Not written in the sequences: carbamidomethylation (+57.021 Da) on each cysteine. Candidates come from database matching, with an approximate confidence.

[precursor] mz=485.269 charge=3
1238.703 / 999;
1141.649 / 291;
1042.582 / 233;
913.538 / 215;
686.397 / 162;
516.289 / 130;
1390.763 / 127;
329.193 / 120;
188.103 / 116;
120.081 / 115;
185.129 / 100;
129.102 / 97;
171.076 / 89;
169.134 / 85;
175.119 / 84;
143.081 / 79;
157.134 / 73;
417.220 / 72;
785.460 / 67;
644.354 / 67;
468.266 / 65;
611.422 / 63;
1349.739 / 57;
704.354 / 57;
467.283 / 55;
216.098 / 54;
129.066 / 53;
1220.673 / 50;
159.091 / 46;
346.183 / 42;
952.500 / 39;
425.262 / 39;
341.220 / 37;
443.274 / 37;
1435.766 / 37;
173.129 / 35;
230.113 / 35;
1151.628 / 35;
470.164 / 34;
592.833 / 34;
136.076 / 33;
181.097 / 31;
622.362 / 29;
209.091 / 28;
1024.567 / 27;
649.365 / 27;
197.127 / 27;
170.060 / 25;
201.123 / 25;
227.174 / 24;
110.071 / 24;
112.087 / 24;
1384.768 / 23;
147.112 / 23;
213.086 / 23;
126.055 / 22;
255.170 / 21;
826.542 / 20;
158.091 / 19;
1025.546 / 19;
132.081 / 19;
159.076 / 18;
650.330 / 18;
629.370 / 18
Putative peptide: NTPVELRPMQIR
Assignment confidence: 0.99
Other candidates: nothing close
Calculated monoisotopic mass: 1452.7871 Da | Intensity explained: 47% | Backbone bonds with an ion: 6 of 11 | From protein: Alpha-mannosidase (NEMVEDRAFT_v1g244860, A7SFA1) | Protein positions: 971-982 | Protein's organism: Nematostella vectensis | Termini: one end was not made by the enzyme | Stretches of unproven order: N1-T2, L6-R7, P8-I11
Identified fragments: y10 1238.703 | y9 1141.649 | y8 1042.582 | y7 913.538 | a2 188.103 | int PV-CO 169.134 | y1 175.119 | y5 644.354 | b2 216.098 | y8-H2O 1024.567 | int PV 197.127 | imm R-NH3 112.087 | y1-NH3 158.091 | y8-NH3 1025.546

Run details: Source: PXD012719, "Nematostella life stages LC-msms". Sample organism: Nematostella vectensis. The study compares proteomes, especially toxin abundances, across life stages of the sea anemone Nematostella vectensis. Unfertilized eggs (4 replicates) were re-run separately from other stages to avoid carry-over of abundant adult toxins, and one adult female sample was re-run for comparability with the earlier dataset. The peptides result from digestion with trypsin. Instrument | Q Exactive. The software merged each recognised isotope cluster into one peak at charge 1.